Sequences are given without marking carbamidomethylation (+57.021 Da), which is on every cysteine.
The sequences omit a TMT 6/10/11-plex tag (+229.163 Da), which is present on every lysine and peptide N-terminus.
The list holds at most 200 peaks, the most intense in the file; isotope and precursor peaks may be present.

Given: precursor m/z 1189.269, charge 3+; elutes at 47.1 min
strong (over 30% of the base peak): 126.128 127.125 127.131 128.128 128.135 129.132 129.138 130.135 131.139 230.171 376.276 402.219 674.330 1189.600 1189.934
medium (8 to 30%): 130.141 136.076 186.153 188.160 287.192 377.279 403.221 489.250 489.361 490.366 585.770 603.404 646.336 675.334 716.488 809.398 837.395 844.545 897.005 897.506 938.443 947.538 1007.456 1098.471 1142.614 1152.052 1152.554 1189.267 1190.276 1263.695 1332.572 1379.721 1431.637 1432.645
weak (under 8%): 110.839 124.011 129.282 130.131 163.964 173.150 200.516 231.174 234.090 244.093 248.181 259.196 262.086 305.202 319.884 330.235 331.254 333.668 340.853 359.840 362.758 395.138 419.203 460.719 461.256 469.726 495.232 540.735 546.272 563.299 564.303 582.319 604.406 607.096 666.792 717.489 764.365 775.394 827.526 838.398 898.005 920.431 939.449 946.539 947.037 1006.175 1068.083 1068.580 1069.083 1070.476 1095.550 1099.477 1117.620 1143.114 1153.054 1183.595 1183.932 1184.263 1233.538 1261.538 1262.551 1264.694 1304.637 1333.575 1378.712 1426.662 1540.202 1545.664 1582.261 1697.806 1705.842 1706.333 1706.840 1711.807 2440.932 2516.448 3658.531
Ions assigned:
230.171 tag ion
130.135 reporter ion
128.135 reporter ion
376.276 y1
129.132 reporter ion
128.128 reporter ion
126.128 reporter ion
129.138 reporter ion
127.131 reporter ion
402.219 b2
127.125 reporter ion
674.330 b5
1189.934 prec+++ 13C2
131.139 reporter ion
1189.600 prec+++ 13C
489.361 y2
136.076 imm Y
130.141 reporter ion
603.404 y3
716.488 y4
837.395 b6
1263.695 y9
1332.572 b10
489.250 b3
1190.276 prec+++ 13C3
1152.554 b17++ 13C
897.005 y12++
1189.267 prec+++
646.336 a5
938.443 b7
1152.052 b17++
897.506 y12++ 13C
1431.637 b11
844.545 y5
377.279 y1 13C
1098.471 b8
287.192 b1
1432.645 b11 13C
947.538 y13++ 13C2
490.366 y2 13C
675.334 b5 13C
809.398 a6
403.221 b2 13C
947.037 y13++ 13C
946.539 y13++
1261.538 b9
1069.083 y15++ 13C2
939.449 b7 13C
461.256 a3
546.272 b4
898.005 y12++ 13C2
1378.712 y10
604.406 y3 13C
920.431 b7-H2O
1183.932 prec-NH3+++ 13C
1264.694 y9 13C
1068.083 y15++
717.489 y4 13C
1099.477 b8 13C
1153.054 b17++ 13C2
231.174 tag ion 13C
838.398 b6 13C
1070.476 a8
395.138 internal CYA
1333.575 b10 13C
1233.538 a9
1183.595 prec-NH3+++
1068.580 y15++ 13C
130.131 reporter ion
1184.263 prec-NH3+++ 13C2
1262.551 b9 13C
827.526 y5-NH3
1117.620 y16++
262.086 internal TC
244.093 internal NE
259.196 a1
234.090 internal TC-CO
Matches:
1. GDSGQYTCYAVNEVGKDSCTAQLNIK	confident
Molecular formula: C143[13C]12H248N37[15N]3O51S2; Theoretical neutral mass: 3564.7797 Da; Cleavages seen: 20 of 25; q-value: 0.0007; Neutral mass: 3564.785 Da; Order not fixed by the main ion series: N12-E13, G15-K16, S18-A21

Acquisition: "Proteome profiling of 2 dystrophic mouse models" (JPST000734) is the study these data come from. The sample was obtained from Mus musculus. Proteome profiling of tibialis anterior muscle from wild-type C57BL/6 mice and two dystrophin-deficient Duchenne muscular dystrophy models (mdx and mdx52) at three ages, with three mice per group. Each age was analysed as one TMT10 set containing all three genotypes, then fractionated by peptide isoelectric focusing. Conditions of this sample: strain: C57BL/6 background; material: tibialis anterior muscle; health: mixed: healthy and Duchenne muscular dystrophy models; time: 16 weeks of age; multiplexed genotypes: wild type, mdx, mdx52 (3 mice each); fraction: IEF fraction 47. The enzyme used for digestion was trypsin. How were the spectra acquired? On Q Exactive, using HCD.